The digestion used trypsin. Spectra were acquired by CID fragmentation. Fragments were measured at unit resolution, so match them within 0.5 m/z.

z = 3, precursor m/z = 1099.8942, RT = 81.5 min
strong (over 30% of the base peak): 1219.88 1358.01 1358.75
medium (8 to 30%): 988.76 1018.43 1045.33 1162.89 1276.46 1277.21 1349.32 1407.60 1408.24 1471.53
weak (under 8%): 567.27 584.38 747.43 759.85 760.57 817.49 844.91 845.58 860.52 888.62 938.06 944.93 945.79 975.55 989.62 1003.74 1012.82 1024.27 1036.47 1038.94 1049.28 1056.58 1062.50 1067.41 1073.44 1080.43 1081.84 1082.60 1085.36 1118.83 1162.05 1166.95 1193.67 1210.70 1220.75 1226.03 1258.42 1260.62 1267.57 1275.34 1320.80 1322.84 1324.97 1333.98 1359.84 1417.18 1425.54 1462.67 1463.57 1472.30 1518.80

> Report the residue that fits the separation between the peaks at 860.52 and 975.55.
Observed difference: 115.03. Matching residue: aspartate (D). Residue mass: 115.03.

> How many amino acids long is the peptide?
Its length is 30 residues.

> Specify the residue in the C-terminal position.
K, lysine.

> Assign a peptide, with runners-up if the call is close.
DLQQVYLDSFLSISGIGEGDITETVNKLDK
Confidence in the match: very high

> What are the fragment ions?
567.27  b(5)-NH3
584.38  b(5)
747.43  b(6)
817.49  y(7)
844.91  y(16)++
860.52  b(7)
888.62  y(17)++
975.55  b(8)
988.76  y(19)++
1045.33  y(20)++
1062.50  b(9)
1118.83  y(21)++
1219.88  y(23)++
1276.46  y(24)++
1322.84  b(11)
1358.01  y(25)++
1407.60  y(26)++
1471.53  y(27)++

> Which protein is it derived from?
Twitching motility protein PilT (SAMN02745229_01087, A0A1M5WPM0, Butyrivibrio fibrisolvens), residues 78 to 107.